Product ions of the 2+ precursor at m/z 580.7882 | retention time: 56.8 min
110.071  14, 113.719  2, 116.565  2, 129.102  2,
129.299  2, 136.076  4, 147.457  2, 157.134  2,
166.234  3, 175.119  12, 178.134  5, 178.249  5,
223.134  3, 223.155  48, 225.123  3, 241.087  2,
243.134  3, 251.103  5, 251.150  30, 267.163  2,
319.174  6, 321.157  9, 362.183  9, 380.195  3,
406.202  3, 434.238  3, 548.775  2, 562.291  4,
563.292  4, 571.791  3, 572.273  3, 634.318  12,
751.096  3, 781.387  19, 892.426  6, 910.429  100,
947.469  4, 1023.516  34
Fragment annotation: imm(H) 110.071, y1 175.119, a2 223.155, int IE-H2O 225.123, int IE 243.134, b2 251.150, y3 319.174, b3-H2O 362.183, b3 380.195, parent-H2O^2+ 571.791, parent-NH3^2+ 572.273, y6 634.318, y7 781.387, y8-H2O 892.426, y8 910.429, y9 1023.516
ID: HIEFSVEGSR
ID confidence: 99%
Molecular formula: C50H77N15O17
Calculated monoisotopic mass: 1159.5622 Da
Share of listed intensity explained: 81%
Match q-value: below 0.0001
Measured neutral mass: 1159.562 Da

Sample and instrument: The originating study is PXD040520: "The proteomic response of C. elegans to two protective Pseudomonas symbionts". The material is from Caenorhabditis elegans. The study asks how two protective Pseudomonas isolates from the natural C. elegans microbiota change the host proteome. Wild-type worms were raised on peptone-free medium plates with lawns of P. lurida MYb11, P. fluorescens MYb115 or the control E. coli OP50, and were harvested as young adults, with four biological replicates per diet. Sample details: material: whole body; genotype: wild type; treatment: Escherichia coli OP50 (control); time: 12 h post L4 (young adult); medium: peptone-free medium plates. Digestion enzyme: trypsin. Mass spectrometer Orbitrap Fusion Lumos, fragmentation HCD.